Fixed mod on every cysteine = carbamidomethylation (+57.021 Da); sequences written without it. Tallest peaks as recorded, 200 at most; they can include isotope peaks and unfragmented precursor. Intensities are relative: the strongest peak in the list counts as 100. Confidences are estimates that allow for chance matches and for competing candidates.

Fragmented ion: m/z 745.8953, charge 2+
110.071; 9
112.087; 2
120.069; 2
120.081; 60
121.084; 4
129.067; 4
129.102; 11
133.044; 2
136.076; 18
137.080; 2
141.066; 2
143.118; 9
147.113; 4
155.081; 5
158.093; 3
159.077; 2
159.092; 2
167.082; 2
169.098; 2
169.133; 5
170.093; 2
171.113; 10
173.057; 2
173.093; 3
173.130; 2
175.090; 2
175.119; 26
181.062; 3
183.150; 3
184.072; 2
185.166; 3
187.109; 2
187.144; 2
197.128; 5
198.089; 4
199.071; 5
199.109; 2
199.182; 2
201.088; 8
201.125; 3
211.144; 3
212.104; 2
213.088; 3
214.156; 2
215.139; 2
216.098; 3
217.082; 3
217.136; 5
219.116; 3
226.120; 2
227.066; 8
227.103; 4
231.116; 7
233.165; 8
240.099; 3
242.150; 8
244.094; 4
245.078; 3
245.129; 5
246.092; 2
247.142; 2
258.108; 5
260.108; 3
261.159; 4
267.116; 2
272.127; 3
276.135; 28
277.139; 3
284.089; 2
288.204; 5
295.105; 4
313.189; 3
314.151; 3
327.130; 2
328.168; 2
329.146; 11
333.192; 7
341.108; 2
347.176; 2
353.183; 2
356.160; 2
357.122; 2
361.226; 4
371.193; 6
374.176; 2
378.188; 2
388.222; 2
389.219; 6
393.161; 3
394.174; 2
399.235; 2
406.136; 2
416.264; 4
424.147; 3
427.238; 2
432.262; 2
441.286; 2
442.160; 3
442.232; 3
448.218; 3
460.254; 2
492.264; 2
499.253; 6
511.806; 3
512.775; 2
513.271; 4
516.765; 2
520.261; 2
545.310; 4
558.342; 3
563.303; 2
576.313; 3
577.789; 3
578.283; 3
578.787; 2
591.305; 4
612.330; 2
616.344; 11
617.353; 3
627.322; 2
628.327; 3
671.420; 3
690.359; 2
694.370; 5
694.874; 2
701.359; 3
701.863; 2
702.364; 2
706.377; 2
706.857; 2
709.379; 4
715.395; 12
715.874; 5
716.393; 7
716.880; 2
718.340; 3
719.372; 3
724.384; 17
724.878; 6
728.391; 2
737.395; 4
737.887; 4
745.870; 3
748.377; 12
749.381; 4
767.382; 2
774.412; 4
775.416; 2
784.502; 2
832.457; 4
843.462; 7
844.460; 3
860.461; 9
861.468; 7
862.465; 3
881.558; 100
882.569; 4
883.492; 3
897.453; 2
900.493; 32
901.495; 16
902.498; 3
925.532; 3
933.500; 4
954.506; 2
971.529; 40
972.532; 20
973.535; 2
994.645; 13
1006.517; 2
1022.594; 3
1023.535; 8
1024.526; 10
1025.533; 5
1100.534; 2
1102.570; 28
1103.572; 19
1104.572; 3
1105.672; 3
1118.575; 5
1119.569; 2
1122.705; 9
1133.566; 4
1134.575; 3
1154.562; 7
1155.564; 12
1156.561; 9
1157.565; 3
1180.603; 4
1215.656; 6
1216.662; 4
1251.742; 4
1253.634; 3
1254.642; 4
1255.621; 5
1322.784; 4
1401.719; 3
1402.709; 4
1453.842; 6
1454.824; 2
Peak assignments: y1 +R = 175.119, y2 +L = 288.204, y3 +Q = 416.264, y4 +E = 545.310, y5 +A = 616.344, y7 +QV = 843.462, y8 +G = 900.493, y9 +A = 971.529, y10 +M = 1102.570, y11 +L = 1215.656, b2 +GA = 129.067, b3 +F = 276.135, b4 +L = 389.219, b5 +M = 520.261, b6 +A = 591.305, y1-NH3 = 158.093, y3-NH3 = 399.235, y8-NH3(2+) = 442.232, y9-NH3 = 954.506, a4 = 361.226, a5 = 492.264, a6 = 563.303, int MAG = 260.108, int AEQ = 329.146, int EQL-H2O = 353.183, int EQL = 371.193, immonium R-NH3 = 112.087, immonium F = 120.081, immonium F 13C = 121.084, b3 13C = 277.139, y5 13C = 617.353, y7 13C = 844.460, y8 13C = 901.495, y8 13C2 = 902.498, y9 13C = 972.532, y9 13C2 = 973.535, y10 13C = 1103.572, y10 13C2 = 1104.572, y11 13C = 1216.662
ID: GAFLMAGQVAEQLR (confidence 99%)
Modifications: none
Elemental formula: C65H107N19O19S
Theoretical neutral mass: 1489.7711 Da
Explained intensity: 34%
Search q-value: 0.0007
Protein match: Laminin subunit beta-3 (LAMB3, Q13751)
Species: Homo sapiens
Termini: one end was not made by the enzyme
Residues the ladder does not order: G1-A2, Q8-V9

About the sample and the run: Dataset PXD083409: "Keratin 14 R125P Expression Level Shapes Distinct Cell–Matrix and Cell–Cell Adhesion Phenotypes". Biological source: Homo sapiens. Recorded for this sample: material: integrin adhesion complexes from keratinocytes; time: 72 h culture; extract: DTBP-crosslinked integrin adhesion complex isolation, in-gel trypsin digestion. Peptides were produced with trypsin as the protease. Instrument of acquisition: Q Exactive HF.